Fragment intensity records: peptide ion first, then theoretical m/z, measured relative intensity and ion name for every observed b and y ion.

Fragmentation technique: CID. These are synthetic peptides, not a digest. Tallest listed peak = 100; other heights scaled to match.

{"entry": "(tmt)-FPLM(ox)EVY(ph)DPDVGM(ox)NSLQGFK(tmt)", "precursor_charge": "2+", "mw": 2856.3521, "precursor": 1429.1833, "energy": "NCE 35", "x": [1320.58, 1537.79, 1325.71, 1532.66, 1226.64, 1241.07, 1631.73, 580.37, 1205.55, 962.52, 1022.58, 587.38, 908.54, 1652.82, 708.42, 821.51, 863.45, 734.41, 1895.84, 1169.62, 523.34, 1136.00, 1192.54, 1688.75, 1835.78, 1994.91, 474.29, 997.96, 1440.74, 1949.83], "height": [100, 94, 35, 21, 18, 17, 10, 9, 9, 8, 7, 6, 6, 6, 5, 5, 5, 4, 4, 3, 2, 2, 2, 2, 2, 2, 1, 1, 1, 1], "assignment": ["b8", "y12", "y10", "b10", "y9", "y19²⁺", "b11", "y3", "b7", "b6", "y7", "b3", "y6", "y13", "y4", "y5", "b5", "b4", "y14", "y8", "y2", "y17²⁺", "y18²⁺", "b12", "b13", "y15", "b2", "y15²⁺", "y11", "b14"]}

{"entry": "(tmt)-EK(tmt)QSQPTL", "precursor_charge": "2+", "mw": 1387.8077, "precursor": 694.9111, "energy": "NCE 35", "x": [530.31, 629.36, 1059.62, 673.35, 330.20, 466.28, 578.84, 1030.61, 359.21, 844.53, 931.56, 515.81, 716.47, 233.15, 545.29, 458.26], "height": [100, 86, 52, 24, 19, 18, 17, 9, 7, 7, 7, 4, 4, 3, 3, 2], "assignment": ["b5²⁺", "b7²⁺", "b5", "y6", "y3", "b4²⁺", "b6²⁺", "y7", "b1", "b3", "b4", "y7²⁺", "b2", "y2", "y5", "y4"]}

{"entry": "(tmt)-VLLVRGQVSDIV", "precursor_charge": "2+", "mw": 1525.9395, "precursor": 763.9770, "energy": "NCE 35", "x": [648.90, 705.44, 1198.72, 555.41, 654.48, 329.24, 442.32, 599.86, 972.55, 1085.63, 498.33, 547.87, 591.38, 1094.72, 1296.78, 543.32, 810.58, 873.48, 995.66, 1181.76], "height": [100, 27, 6, 4, 4, 3, 3, 3, 3, 3, 2, 2, 2, 2, 2, 1, 1, 1, 1, 1], "assignment": ["b10²⁺", "b11²⁺", "y11", "b3", "b4", "b1", "b2", "y11²⁺", "y9", "y10", "b7²⁺", "b8²⁺", "b9²⁺", "b8", "b10", "y10²⁺", "b5", "y8", "b7", "b9"]}

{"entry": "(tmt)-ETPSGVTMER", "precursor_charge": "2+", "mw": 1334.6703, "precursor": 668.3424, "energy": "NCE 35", "x": [876.42, 635.32, 977.47, 359.21, 800.44, 460.26, 1161.57, 901.48, 1032.52, 701.37, 692.34, 644.35, 536.25, 304.16, 435.20, 438.72, 779.37], "height": [100, 51, 47, 45, 42, 41, 40, 31, 18, 17, 13, 12, 8, 6, 4, 3, 3], "assignment": ["y8", "y5", "y9", "b1", "b6", "b2", "b9", "b7", "b8", "b5", "y6", "b4", "y4", "y2", "y3", "y8²⁺", "y7"]}

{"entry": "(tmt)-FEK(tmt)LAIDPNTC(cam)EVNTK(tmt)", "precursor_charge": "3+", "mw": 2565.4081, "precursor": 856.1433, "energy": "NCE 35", "x": [638.39, 1291.65, 524.33, 1275.77, 580.88, 591.37, 988.53, 646.33, 819.48, 939.00, 690.43, 979.51, 376.28, 477.32, 488.82, 743.94, 794.46, 1031.07, 1160.74, 1406.68, 506.28, 1045.55, 1080.56, 1096.08], "height": [100, 26, 7, 7, 6, 5, 5, 4, 4, 4, 3, 3, 2, 2, 2, 2, 2, 2, 2, 2, 1, 1, 1, 1], "assignment": ["b7²⁺", "y9", "b5²⁺", "b7", "b6²⁺", "y3", "b13²⁺", "y9²⁺", "y5", "b12²⁺", "y4", "y6", "y1", "y2", "b4²⁺", "b9²⁺", "b10²⁺", "y14²⁺", "b6", "y10", "b2", "b14²⁺", "y7", "b15²⁺"]}

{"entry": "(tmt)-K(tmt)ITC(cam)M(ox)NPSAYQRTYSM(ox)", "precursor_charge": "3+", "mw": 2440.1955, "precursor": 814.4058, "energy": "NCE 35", "x": [611.84, 739.40, 1219.54, 703.88, 964.42, 1095.07, 554.82, 610.27, 673.30, 1035.46], "height": [100, 75, 75, 50, 50, 50, 25, 25, 25, 25], "assignment": ["b6²⁺", "b9²⁺", "y10", "b8²⁺", "y7", "b14²⁺", "b5²⁺", "y10²⁺", "y5", "y8"]}

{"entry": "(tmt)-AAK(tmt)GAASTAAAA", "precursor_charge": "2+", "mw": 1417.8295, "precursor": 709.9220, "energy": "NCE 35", "x": [629.88, 665.40, 594.36, 558.84, 464.80, 508.32, 857.56, 928.60, 301.21, 633.32, 729.50, 1015.63, 1047.60, 1118.64], "height": [100, 51, 31, 18, 5, 4, 2, 2, 1, 1, 1, 1, 1, 1], "assignment": ["b10²⁺", "b11²⁺", "b9²⁺", "b8²⁺", "b6²⁺", "b7²⁺", "b5", "b6", "b1", "y8", "b3", "b7", "y10", "y11"]}

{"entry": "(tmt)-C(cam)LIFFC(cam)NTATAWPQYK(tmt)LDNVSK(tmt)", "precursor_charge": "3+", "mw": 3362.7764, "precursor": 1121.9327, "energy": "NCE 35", "x": [1344.69, 676.42, 1090.61, 825.48, 1649.96, 1230.63, 1261.79, 904.53, 918.52, 1070.54, 463.31, 791.45, 910.51, 1040.09, 1287.18, 1451.25, 1374.71, 1457.71, 616.37, 763.44, 954.04, 1301.18, 1431.26, 1528.75, 1714.83, 376.28, 503.28, 1285.63, 1401.71, 1494.76, 1004.57, 1147.63, 1184.58, 562.38, 631.40, 712.93, 1227.65, 1356.66, 1836.04, 390.20, 776.96, 1424.85, 1487.80, 1552.91, 1907.08], "height": [100, 74, 70, 50, 28, 22, 22, 18, 18, 18, 16, 16, 16, 16, 16, 16, 14, 14, 12, 12, 12, 12, 12, 12, 12, 10, 10, 10, 10, 10, 8, 8, 8, 6, 6, 6, 6, 6, 6, 4, 4, 4, 4, 2, 2], "assignment": ["b18²⁺", "y4", "y15²⁺", "y10²⁺", "y10", "b16²⁺", "y7", "y6", "y11²⁺", "b6", "y2", "y5", "b5", "y14²⁺", "b17²⁺", "b20²⁺", "y19²⁺", "b10", "b3", "b4", "y12²⁺", "y18²⁺", "y20²⁺", "b11", "b12", "y1", "b2", "b8", "b19²⁺", "b21²⁺", "y13²⁺", "y16²⁺", "b7", "y3", "y7²⁺", "y8²⁺", "y17²⁺", "b9", "y11", "b1", "y9²⁺", "y8", "y21²⁺", "y9", "y12"]}

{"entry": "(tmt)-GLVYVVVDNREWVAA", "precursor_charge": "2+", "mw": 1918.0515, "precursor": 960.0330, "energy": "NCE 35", "x": [915.51, 845.43, 879.99, 1074.64, 860.54, 830.46, 761.48, 662.41, 737.42, 1420.72, 499.34, 1158.59, 816.94, 672.90, 400.28, 1059.52, 1257.66, 760.40, 1519.79, 731.38, 287.19, 530.26, 575.28, 629.33, 710.86, 1188.68, 1344.78, 1473.83, 1632.87], "height": [100, 72, 59, 47, 44, 38, 29, 25, 21, 18, 16, 16, 13, 12, 9, 9, 9, 8, 6, 5, 2, 2, 2, 2, 2, 2, 1, 1, 1], "assignment": ["b14²⁺", "y7", "b13²⁺", "b8", "b6", "b12²⁺", "b5", "b4", "b11²⁺", "y12", "b3", "y10", "y14²⁺", "b10²⁺", "b2", "y9", "y11", "y13²⁺", "y13", "y6", "b1", "y9²⁺", "y5", "y11²⁺", "y12²⁺", "b9", "b10", "b11", "y14"]}

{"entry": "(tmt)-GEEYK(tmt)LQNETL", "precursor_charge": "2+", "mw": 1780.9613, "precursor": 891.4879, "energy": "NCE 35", "x": [775.42, 825.94, 710.90, 653.87, 533.30, 545.28, 589.84, 1237.70, 1065.60, 1178.68, 416.23, 708.34, 1074.64, 1306.74, 1366.74, 1495.78, 287.19, 604.29, 717.38, 1420.78], "height": [100, 97, 71, 54, 19, 19, 19, 18, 16, 13, 12, 9, 9, 8, 8, 2, 1, 1, 1, 1], "assignment": ["b9²⁺", "b10²⁺", "b8²⁺", "b7²⁺", "b5²⁺", "b3", "b6²⁺", "y8", "b5", "b6", "b2", "b4", "y7", "b7", "y9", "y10", "b1", "y5", "y6", "b8"]}

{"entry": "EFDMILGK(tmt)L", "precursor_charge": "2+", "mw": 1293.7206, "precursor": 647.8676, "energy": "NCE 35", "x": [582.32, 546.38, 659.47, 749.35, 636.27, 489.36, 772.55, 523.19, 806.38, 392.15, 509.81, 903.59, 1018.62, 386.78, 452.30], "height": [100, 59, 47, 29, 23, 13, 8, 6, 6, 4, 3, 2, 2, 1, 1], "assignment": ["b8²⁺", "y3", "y4", "b6", "b5", "y2", "y5", "b4", "b7", "b3", "y7²⁺", "y6", "y7", "y5²⁺", "y6²⁺"]}